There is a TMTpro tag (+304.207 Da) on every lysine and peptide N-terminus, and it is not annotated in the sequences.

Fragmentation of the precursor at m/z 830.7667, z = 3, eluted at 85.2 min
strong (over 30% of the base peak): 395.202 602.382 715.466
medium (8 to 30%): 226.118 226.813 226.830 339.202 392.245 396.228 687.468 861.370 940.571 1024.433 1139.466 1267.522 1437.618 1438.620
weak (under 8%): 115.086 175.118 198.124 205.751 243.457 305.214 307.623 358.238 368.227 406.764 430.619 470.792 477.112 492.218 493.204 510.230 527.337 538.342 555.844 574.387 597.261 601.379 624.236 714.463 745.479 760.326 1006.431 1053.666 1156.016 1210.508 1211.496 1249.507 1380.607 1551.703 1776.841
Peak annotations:
y1: 175.118
y3: 395.202
y4: 510.230
y5: 597.261
y6: 760.326
y7: 861.370
y8: 1024.433
y9: 1139.466
y10: 1210.508
y11: 1267.522
y12: 1380.607
y13: 1437.618
b1: 392.245
b3: 602.382
b4: 715.466
b6: 940.571
b7: 1053.666
y4-H2O: 492.218
y4-NH3: 493.204
y8-H2O: 1006.431
y11-H2O: 1249.507
a3: 574.387
a4: 687.468
int. PQ-CO: 198.124
int. PQ: 226.118
int. LPQ: 339.202
tag ion: 305.214
y13 M+1: 1438.620
Interpretation: SPLLPQLGLGADYTYSN[+0.9840]GYR (almost certain)
Modified residues: deamidation on N17 | Molecular formula: C107[13C]7H173N25[15N]2O35 | Monoisotopic mass: 2489.2763 Da | Intensity explained: 81% | Cleavages seen: 16 of 19 | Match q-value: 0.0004 | Measured neutral mass: 2489.278 Da | Stretches of unproven order: P2-L3, P5-Q6, G18-Y19

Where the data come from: Proteins were proteolysed with trypsin. MS instrument: Orbitrap Fusion Lumos.